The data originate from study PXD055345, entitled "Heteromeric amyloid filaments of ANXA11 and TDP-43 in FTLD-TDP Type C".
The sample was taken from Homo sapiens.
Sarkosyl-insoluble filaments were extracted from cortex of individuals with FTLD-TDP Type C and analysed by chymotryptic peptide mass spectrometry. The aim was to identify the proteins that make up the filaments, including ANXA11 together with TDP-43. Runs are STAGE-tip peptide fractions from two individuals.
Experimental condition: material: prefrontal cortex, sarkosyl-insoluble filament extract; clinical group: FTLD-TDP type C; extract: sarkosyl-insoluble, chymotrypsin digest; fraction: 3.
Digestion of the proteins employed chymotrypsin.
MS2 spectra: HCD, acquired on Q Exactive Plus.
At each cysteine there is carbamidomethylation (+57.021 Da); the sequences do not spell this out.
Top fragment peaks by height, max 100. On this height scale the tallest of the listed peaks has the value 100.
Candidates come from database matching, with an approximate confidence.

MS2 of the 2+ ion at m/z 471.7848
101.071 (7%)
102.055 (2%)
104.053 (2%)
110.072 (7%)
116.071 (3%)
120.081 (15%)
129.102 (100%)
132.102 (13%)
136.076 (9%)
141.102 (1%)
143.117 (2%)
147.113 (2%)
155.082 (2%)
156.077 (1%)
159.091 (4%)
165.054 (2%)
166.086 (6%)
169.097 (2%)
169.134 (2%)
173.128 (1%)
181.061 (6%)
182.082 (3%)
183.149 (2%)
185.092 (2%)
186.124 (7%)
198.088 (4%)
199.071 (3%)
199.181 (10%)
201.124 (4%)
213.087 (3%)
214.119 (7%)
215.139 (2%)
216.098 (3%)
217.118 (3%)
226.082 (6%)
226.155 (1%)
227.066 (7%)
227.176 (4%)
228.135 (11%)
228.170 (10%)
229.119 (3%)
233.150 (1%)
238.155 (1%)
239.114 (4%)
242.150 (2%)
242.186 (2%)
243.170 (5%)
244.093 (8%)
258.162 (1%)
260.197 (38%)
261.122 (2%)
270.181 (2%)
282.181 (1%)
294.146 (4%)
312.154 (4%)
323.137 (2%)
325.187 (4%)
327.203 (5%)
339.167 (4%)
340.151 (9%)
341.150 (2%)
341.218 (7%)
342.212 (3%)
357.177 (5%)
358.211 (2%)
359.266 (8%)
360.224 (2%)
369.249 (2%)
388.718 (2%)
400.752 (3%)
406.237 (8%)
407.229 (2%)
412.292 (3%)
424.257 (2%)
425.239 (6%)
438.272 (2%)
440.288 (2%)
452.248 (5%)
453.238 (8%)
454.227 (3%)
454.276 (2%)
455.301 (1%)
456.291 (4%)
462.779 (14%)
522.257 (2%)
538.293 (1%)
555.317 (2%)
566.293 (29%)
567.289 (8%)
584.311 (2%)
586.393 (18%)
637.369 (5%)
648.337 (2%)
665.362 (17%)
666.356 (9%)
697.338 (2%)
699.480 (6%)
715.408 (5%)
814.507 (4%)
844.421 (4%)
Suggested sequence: QDLLNVKL [0.99]
Modifications: none | Monoisotopic mass: 941.5546 Da | Share of listed intensity explained: 41% | From protein: Glial fibrillary acidic protein (GFAP, P14136) | Position in protein: 350-357 | Measured neutral mass: 941.555 Da
Peak identities:
a1: 101.071
y1: 132.102
a2: 216.098
b2-H2O: 226.082
b2-NH3: 227.066
y2-H2O: 242.186
y2-NH3: 243.170
b2: 244.093
y2: 260.197
int(LNV): 327.203
b3-H2O: 339.167
b3-NH3: 340.151
int(LLN): 341.218
int(NVK): 342.212
b3: 357.177
y3: 359.266
b7^2+: 406.237
int(LLNV): 440.288
b4-H2O: 452.248
b4-NH3: 453.238
y4-H2O: 455.301
p-H2O^2+: 462.779
b5-H2O: 566.293
b5: 584.311
y5: 586.393
b6-H2O: 665.362
y6: 699.480
y7: 814.507